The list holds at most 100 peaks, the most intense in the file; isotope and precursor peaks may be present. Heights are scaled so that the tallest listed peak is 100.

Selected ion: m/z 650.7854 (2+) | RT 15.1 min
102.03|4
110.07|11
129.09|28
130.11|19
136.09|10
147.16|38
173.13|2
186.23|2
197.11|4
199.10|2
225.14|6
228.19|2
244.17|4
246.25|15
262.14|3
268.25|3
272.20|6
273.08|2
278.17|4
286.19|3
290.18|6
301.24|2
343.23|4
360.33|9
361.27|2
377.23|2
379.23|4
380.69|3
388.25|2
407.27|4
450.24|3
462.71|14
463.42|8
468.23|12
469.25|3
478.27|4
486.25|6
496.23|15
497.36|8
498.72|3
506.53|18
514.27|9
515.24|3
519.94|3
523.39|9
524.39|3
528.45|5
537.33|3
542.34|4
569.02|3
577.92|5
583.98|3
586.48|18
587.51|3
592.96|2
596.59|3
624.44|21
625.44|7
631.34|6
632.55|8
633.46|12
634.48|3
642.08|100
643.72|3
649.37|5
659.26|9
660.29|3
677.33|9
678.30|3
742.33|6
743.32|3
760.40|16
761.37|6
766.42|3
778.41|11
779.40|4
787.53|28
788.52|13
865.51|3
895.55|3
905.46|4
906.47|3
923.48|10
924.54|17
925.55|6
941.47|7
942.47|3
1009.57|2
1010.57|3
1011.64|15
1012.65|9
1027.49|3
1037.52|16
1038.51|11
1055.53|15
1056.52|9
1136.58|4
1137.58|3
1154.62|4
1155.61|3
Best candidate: EC(cam)SHYTYNVK
Confidence in the match: confident, 99%
Competing matches: none close
Molecular formula: C56H81N15O19S
Error: +0.7 ppm
Explained intensity: 66%
Protein: Micronemal protein 4 (MIC4, Q9XZH7)
Measured neutral mass: 1299.556 Da
Ions assigned: 642.08 [prec-H2O++], 147.16 [y1+], 787.53 [y6+], 624.44 [y5+], 586.48 [y9++], 506.53 [y8++], 924.54 [y7+], 1037.52 [b8-H2O+], 760.40 [b6-H2O+], 1055.53 [b8+], 496.23 [b4-H2O+], 246.25 [y2+], 1011.64 [y8+], 788.52 [y6+ iso1], 1038.51 [b8-H2O+ iso1], 778.41 [b6+], 110.07 [Imm-H], 136.09 [Imm-Y], 923.48 [b7-H2O+], 677.33 [b5+], 514.27 [b4+], 659.26 [b5-H2O+], 1056.52 [b8+ iso1], 360.33 [y3+], 1012.65 [y8+ iso1], 523.39 [y4+], 941.47 [b7+], 625.44 [y5+ iso1], 290.18 [b2+], 486.25 [a4+], 925.55 [y7+ iso1], 761.37 [b6-H2O+ iso1], 272.20 [b2-H2O+], 1136.58 [b9-H2O+], 779.40 [b6+ iso1], 942.47 [b7+ iso1], 262.14 [a2+], 524.39 [y4+ iso1], 515.24 [b4+ iso1], 660.29 [b5-H2O+ iso1], 678.30 [b5+ iso1], 1027.49 [a8+], 377.23 [b3+], 361.27 [y3+ iso1]

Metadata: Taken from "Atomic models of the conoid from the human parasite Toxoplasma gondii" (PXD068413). Sample organism: Toxoplasma gondii. Protein digestion was performed with trypsin. The spectra were recorded on Orbitrap Eclipse. Fragment tolerance: 0.5 m/z.